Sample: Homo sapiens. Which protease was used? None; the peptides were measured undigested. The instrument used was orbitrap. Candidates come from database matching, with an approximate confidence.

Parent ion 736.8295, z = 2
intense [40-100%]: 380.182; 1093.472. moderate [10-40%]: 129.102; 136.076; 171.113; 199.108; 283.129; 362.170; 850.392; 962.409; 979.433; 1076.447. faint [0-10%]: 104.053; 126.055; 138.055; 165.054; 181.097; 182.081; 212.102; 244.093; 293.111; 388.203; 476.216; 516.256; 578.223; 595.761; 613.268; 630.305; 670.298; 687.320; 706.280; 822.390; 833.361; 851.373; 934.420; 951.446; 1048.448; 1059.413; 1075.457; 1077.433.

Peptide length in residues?
Residues: 12.

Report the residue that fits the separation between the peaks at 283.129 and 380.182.
The match is proline (P): gap 97.053, residue mass 97.053.

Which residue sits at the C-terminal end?
It is tyrosine (Y).

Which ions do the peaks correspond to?
y1 at 182.081 | y2 at 283.129 | y3 at 380.182 | b3 at 388.203 | b4 at 516.256 | b5 at 630.305 | b6 at 687.320 | b7 at 850.392 | b8 at 979.433 | b9 at 1093.472 | b10²⁺ at 595.761 | y3-H2O at 362.170 | y4-H2O at 476.216 | b5-NH3 at 613.268 | b6-NH3 at 670.298 | b7-NH3 at 833.361 | b8-NH3 at 962.409 | b9-H2O at 1075.457 | b9-NH3 at 1076.447 | a7 at 822.390 | int(PT-CO) at 171.113 | int(PT-H2O) at 181.097 | int(PT) at 199.108 | int(NP) at 212.102 | int(EN) at 244.093 | int(YE) at 293.111 | imm M at 104.053 | imm Y at 136.076

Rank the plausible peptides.
KMQQNGYENPTY, very high

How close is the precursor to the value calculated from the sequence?
Theoretical m/z = 736.8274, thus error = +2.9 ppm.

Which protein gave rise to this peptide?
Amyloid-beta precursor protein (APP, P05067), residues 751 to 762.